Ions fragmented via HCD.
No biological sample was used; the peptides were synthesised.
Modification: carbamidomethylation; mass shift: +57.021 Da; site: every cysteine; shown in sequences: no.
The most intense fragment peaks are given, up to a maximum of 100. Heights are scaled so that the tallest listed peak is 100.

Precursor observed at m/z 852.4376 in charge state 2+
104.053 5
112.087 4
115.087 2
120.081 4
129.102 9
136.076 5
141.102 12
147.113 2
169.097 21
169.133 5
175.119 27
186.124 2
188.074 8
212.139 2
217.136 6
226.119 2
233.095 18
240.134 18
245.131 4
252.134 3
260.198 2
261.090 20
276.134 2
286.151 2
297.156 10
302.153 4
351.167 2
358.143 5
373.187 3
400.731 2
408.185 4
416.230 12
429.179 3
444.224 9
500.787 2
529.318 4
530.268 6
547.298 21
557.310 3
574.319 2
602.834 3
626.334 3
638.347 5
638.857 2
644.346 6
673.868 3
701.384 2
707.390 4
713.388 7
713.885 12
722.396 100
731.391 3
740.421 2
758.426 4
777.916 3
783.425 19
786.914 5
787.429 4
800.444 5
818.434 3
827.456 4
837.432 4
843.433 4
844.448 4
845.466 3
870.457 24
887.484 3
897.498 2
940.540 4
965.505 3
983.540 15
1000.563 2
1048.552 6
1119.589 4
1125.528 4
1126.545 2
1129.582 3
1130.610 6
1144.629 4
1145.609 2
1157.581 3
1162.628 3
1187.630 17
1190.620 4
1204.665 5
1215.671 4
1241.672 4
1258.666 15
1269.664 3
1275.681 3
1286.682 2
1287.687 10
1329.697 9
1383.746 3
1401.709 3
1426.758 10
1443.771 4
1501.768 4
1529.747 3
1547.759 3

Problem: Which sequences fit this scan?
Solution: MEPAAGFLSPRPFQR
How sure: 0.99
Could also be: none

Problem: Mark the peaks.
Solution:
* 104.053 = imm M
* 112.087 = imm R-NH3
* 120.081 = imm F
* 141.102 = PA-CO internal
* 169.097 = PA internal
* 175.119 = y1
* 233.095 = a2
* 240.134 = PAA internal
* 261.090 = b2
* 276.134 = FQ internal
* 286.151 = y2-NH3
* 297.156 = PAAG internal
* 358.143 = b3
* 373.187 = PFQ internal
* 429.179 = b4
* 444.224 = PAAGF internal
* 500.787 = y8 2+
* 530.268 = y4-NH3
* 547.298 = y4
* 557.310 = PAAGFL internal
* 574.319 = y9 2+
* 602.834 = y10 2+
* 638.347 = y11 2+
* 673.868 = y12 2+
* 713.388 = y13-H2O 2+
* 713.885 = y13-NH3 2+
* 722.396 = y13 2+
* 777.916 = y14-H2O 2+
* 783.425 = y6-NH3
* 786.914 = y14 2+
* 800.444 = y6
* 843.433 = precursor-H2O 2+
* 870.457 = y7-NH3
* 887.484 = y7
* 983.540 = y8-NH3
* 1000.563 = y8
* 1129.582 = a11
* 1130.610 = y9-NH3
* 1157.581 = b11
* 1187.630 = y10-NH3
* 1204.665 = y10
* 1258.666 = y11-NH3
* 1275.681 = y11
* 1329.697 = y12-NH3
* 1401.709 = b13
* 1426.758 = y13-NH3
* 1443.771 = y13
* 1501.768 = a14
* 1529.747 = b14

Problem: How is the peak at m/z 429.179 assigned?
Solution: m/z 429.179 is assigned as b4, that is, the first 4 residues (MEPA), charge 1+.

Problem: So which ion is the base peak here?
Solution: m/z 722.396 is y13 2+: the last 13 residues (PAAGFLSPRPFQR), charge 2+.